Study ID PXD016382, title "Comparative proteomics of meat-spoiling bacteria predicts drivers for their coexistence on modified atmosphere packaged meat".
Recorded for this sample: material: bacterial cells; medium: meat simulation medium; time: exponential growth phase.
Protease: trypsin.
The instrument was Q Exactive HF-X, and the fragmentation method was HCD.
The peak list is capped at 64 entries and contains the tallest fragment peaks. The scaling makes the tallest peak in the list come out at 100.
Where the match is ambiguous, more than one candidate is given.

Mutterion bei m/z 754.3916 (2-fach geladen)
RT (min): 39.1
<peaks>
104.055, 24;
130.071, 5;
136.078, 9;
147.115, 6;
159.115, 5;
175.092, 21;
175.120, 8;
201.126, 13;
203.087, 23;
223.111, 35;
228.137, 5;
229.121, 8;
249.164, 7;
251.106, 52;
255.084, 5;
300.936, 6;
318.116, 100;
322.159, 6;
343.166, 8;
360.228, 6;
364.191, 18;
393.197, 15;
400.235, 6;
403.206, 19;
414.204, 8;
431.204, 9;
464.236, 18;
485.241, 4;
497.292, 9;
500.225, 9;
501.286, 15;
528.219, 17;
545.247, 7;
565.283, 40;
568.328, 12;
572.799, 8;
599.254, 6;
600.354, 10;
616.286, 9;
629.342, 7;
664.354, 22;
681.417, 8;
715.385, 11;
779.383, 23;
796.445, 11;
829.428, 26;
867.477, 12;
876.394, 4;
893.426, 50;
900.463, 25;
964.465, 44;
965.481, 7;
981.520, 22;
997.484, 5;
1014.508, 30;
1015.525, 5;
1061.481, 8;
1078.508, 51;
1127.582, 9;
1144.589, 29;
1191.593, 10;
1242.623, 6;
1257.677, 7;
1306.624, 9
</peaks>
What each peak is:
| m/z | ion |
|---|---|
| 147.115 | y1 +K |
| 360.228 | y3 +NV |
| 497.292 | y4 +H |
| 568.328 | y5 +A |
| 681.417 | y6 +I |
| 796.445 | y7 +D |
| 867.477 | y8 +A |
| 981.520 | y9 +N |
| 1144.589 | y10 +Y |
| 572.799 | y10++ |
| 1257.677 | y11 +I |
| 629.342 | y11++ |
| 251.106 | b2 +SY |
| 364.191 | b3 +I |
| 223.111 | a2 |
| 414.204 | internal NADI |
| 136.078 | Imm-Y |
What it could be: {"SYIYNADIAHNVK": 0.99}
Calculated monoisotopic mass: 1506.7467 Da
Precursor error: +14.6 ppm
Backbone bonds with an ion: 10 of 12
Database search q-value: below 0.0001
Protein match: Class I SAM-dependent methyltransferase (C122C_1184, A0A9Q3XVE5)
Residues: 386-398
Organism: Leuconostoc gasicomitatum
Precursor neutral mass: 1506.769 Da